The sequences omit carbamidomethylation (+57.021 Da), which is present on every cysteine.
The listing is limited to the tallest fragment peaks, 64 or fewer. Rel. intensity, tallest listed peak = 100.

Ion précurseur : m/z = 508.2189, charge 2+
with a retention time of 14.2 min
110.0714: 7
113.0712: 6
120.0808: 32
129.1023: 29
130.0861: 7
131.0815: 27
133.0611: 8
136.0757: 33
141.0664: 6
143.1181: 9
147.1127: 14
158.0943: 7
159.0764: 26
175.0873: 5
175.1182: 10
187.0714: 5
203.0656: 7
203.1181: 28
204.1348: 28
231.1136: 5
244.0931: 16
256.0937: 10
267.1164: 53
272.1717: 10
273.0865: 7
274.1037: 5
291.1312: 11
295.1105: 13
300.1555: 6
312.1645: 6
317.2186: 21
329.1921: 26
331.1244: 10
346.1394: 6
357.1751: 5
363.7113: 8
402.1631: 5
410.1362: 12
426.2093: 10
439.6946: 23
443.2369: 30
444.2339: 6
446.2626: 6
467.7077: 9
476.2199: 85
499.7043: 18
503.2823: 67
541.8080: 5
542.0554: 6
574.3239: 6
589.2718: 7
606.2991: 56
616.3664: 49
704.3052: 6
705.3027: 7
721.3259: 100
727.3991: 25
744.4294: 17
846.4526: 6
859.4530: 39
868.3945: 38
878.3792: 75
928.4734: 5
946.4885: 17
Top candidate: M[Oxidation]FDYNGPR
Est. probability: 0.99
Close rivals: nothing close
PTMs: oxidation on M1; Elemental formula: C44H62N12O14S; Mass error: +0.3 ppm; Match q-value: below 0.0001; Measured neutral mass: 1014.423 Da
Matched peaks: 120.0808 (imm. F) | 136.0757 (imm. Y) | 158.0943 (y1-17) | 175.1182 (y1) | 231.1136 (b2-64) | 267.1164 (a2) | 272.1717 (y2) | 295.1105 (b2) | 312.1645 (y3-17) | 329.1921 (y3) | 346.1394 (b3-64) | 410.1362 (b3) | 426.2093 (y4-17) | 443.2369 (y4) | 476.2199 (prec-64(2+)) | 499.7043 (prec-17(2+)) | 589.2718 (y5-17) | 606.2991 (y5) | 704.3052 (y6-17) | 721.3259 (y6) | 868.3945 (y7)

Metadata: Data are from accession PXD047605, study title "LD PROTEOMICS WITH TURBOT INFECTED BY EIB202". Species of origin: Scophthalmus maximus. Sample details: material: liver lipid droplets; time: 48 hours post-injection; treatment: PBS injection (control). The proteins underwent trypsin digestion. Mass spectrometer: Q Exactive HF. Fragmentation method: HCD.